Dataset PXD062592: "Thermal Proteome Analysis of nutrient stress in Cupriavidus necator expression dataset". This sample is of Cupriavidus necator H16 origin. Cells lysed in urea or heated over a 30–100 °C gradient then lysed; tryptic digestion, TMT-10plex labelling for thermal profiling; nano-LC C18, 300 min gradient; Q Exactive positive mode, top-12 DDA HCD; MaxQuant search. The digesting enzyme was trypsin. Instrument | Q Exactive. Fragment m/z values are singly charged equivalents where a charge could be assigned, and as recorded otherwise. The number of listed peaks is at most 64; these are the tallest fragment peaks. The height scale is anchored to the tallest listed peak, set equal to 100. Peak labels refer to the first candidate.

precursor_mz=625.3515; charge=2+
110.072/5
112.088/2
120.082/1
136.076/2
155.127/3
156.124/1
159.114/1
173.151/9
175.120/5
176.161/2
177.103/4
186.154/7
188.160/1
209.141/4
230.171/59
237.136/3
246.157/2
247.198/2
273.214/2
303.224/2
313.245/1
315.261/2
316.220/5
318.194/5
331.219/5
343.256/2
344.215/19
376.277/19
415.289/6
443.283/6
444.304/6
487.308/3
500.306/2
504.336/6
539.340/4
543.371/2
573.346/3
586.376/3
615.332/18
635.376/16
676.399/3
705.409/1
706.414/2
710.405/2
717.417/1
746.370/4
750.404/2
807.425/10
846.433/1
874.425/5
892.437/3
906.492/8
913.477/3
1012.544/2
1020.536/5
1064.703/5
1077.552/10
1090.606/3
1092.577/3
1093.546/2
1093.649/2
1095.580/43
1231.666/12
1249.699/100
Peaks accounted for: 376.277: y1; 504.336: y2; 635.376: y3; 750.404: y4; 807.425: y5; 906.492: y6; 344.215: b1; 443.283: b2; 500.306: b3; 615.332: b4; 746.370: b5; 874.425: b6; 487.308: y2-NH3; 316.220: a1; 415.289: a2; 846.433: a6; 1249.699: p; 230.171: whole tag
Candidates:
- [+229.1629]-NVGDMQK[+229.1629], high
Calculated monoisotopic mass: 1248.6902 Da
Mass error: -1.4 ppm
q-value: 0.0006
From protein: Pilus assembly protein FimV (fimV, Q0K8H2)
Location: 395-401
Protein's organism: Cupriavidus necator
Measured neutral mass: 1248.688 Da
Order not shown by the fragments: none